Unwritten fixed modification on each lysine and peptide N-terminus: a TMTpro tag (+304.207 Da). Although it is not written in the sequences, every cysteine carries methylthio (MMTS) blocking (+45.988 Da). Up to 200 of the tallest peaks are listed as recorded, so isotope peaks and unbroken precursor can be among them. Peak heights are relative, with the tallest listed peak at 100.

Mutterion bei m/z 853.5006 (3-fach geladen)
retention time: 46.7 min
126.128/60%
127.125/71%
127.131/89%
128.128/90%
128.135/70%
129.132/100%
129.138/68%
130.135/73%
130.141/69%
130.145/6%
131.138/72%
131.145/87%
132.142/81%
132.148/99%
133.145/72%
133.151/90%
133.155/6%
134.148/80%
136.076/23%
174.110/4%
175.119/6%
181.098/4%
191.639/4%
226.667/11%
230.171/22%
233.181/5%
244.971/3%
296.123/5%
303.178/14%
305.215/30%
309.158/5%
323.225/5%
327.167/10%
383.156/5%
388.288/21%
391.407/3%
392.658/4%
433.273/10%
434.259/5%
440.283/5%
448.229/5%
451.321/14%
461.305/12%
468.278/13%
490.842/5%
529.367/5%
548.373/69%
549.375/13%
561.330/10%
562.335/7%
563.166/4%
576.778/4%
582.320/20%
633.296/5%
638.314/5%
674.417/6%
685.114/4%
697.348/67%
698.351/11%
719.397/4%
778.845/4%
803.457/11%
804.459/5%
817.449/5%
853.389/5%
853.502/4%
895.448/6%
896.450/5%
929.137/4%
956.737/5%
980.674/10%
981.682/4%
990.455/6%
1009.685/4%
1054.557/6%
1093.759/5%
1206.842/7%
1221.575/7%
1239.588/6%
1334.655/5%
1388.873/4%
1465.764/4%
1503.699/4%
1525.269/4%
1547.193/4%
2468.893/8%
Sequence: AASAVGICSELILKPK 90%
PTMs: only the fixed ones
Calculated monoisotopic mass: 2557.5157 Da
Precursor mass error: -14.0 ppm
Bonds covered: 5 of 15
Protein match: Bifunctional methylenetetrahydrofolate dehydrogenase/cyclohydrolase 2, mitochondrial (MTHFD2L, Q9H903)
Location: 105-120
Taxon: Homo sapiens
Measured neutral mass: 2557.480 Da
Order taken from the database: A1-L11
Fragment annotation: reporter = 126.128, reporter = 127.125, reporter = 127.131, reporter = 128.128, reporter = 128.135, reporter = 129.132, reporter = 129.138, reporter = 130.135, reporter = 130.141, reporter = 130.145, reporter = 131.138, reporter = 131.145, reporter = 132.142, reporter = 132.148, reporter = 133.145, reporter = 133.151, reporter = 133.155, reporter = 134.148, intact tag = 305.215, y1 = 451.321, y3 2+ = 490.842, y2 = 548.373, y2 M+1 = 549.375, y3 = 980.674, y3 M+1 = 981.682, y4 = 1093.759, y5 = 1206.842, b12 = 1465.764

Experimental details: In terms of species, the sample is from Homo sapiens. The sample: strain: LNCaP; material: nuclear lysate. Proteolysis was carried out with trypsin. Fragment spectra were generated by HCD and measured on Orbitrap Exploris 480.